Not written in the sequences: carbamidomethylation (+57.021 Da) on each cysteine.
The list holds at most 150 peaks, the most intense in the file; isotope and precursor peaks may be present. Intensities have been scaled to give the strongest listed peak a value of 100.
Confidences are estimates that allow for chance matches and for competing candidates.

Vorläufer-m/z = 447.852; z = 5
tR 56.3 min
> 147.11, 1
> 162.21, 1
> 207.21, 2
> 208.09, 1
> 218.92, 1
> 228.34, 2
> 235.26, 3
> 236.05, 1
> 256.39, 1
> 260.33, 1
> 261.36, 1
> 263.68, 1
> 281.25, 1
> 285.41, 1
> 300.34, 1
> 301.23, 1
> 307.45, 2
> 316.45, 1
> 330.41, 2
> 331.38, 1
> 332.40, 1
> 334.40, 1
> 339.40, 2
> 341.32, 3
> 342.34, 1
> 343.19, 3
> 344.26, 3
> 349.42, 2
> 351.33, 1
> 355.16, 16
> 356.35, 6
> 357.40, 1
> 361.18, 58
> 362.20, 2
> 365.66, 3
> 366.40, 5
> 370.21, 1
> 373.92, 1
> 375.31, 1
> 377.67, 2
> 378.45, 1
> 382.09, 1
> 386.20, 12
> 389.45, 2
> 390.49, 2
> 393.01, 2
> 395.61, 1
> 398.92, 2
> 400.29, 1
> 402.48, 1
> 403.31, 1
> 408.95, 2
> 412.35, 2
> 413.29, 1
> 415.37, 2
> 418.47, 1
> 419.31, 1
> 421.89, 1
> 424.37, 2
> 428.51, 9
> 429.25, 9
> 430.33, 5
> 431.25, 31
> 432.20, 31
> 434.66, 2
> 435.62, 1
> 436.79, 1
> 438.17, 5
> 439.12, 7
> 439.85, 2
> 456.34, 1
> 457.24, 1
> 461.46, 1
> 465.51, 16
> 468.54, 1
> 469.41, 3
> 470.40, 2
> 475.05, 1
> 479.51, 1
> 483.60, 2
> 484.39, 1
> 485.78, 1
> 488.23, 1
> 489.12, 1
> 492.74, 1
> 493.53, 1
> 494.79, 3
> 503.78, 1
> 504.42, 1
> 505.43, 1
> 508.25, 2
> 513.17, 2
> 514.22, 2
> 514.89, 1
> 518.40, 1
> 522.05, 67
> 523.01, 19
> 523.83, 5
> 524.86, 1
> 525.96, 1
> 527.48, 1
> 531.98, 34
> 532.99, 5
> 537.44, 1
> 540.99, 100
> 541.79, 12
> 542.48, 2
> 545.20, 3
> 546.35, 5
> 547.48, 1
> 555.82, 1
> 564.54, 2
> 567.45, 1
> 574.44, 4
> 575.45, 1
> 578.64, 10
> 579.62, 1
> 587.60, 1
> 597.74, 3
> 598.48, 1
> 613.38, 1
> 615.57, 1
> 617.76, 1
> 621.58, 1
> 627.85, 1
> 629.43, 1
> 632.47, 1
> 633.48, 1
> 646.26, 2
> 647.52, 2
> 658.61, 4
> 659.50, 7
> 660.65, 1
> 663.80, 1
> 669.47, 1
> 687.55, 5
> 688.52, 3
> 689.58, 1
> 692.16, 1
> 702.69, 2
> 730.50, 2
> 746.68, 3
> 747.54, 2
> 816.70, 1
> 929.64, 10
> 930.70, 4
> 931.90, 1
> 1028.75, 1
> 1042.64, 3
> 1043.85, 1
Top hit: INLKPSYLIIPQTGFHHEK
Probability: 0.99
Formula: C105H163N27O27 | Explained intensity: 48% | Bond coverage: 6 of 18 | Protein match: Intermembrane lipid transfer protein VPS13C (Vps13c, Q8BX70) | Location: 691-709 | Organism: Mus musculus | Measured neutral mass: 2234.224 Da | Stretches of unproven order: I1-L3, P5-L8, P11-Q12, T13-K19
Explained peaks:
| m/z | ion |
|---|---|
| 235.26 | b4^2 |
| 341.32 | b3 |
| 361.18 | y9^3 |
| 428.51 | y7^2 |
| 465.51 | b8^2 |
| 469.41 | b4 |
| 522.05 | b9^2 |
| 531.98 | y9-H2O^2 |
| 540.99 | y9^2 |
| 578.64 | b10^2 |
| 929.64 | b8 |
| 930.70 | b8 isotope |
| 1042.64 | b9 |

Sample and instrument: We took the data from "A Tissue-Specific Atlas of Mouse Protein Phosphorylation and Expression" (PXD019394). This one is from Mus musculus. Sample details: run type: fraction series; material: brain; extract: whole proteome, in-gel tryptic digest; fraction: 1. Peptides were generated by digestion with trypsin. Fragmentation was carried out by CID, with LTQ Orbitrap as the instrument. Low-resolution MS/MS; allow 0.5 m/z on fragment masses.